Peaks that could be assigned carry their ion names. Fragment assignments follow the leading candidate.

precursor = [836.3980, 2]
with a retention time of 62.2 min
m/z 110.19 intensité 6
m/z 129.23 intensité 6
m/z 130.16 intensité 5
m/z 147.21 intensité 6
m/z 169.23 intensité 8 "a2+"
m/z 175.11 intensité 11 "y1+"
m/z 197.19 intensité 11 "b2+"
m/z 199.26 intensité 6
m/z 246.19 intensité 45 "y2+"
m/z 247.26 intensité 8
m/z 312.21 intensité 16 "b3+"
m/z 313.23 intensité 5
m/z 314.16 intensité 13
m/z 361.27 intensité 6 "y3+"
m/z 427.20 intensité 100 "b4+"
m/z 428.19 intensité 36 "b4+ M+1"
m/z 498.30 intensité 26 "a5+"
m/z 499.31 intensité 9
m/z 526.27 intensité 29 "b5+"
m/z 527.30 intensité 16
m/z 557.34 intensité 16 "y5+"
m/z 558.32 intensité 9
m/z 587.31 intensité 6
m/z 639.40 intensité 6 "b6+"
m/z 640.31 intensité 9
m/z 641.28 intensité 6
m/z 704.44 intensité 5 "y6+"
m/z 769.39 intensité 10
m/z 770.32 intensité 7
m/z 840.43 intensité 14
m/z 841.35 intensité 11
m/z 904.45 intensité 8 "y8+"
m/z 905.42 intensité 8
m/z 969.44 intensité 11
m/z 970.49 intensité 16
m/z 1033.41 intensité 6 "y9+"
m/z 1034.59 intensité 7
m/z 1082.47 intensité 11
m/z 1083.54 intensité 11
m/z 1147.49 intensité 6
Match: (+26)-LGDDVLEAEM(ox)PVDAR [90%]
PTMs: an acetaldehyde adduct on the N-terminus and oxidation on M10
Precursor mass error: -0.4 ppm
Explained intensity: 60%
Bond coverage: 11 of 14

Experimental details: Proteins were cut into peptides with trypsin. Instrument of acquisition: Orbitrap Fusion Lumos. The fragment scans are low resolution (about ±0.5 m/z).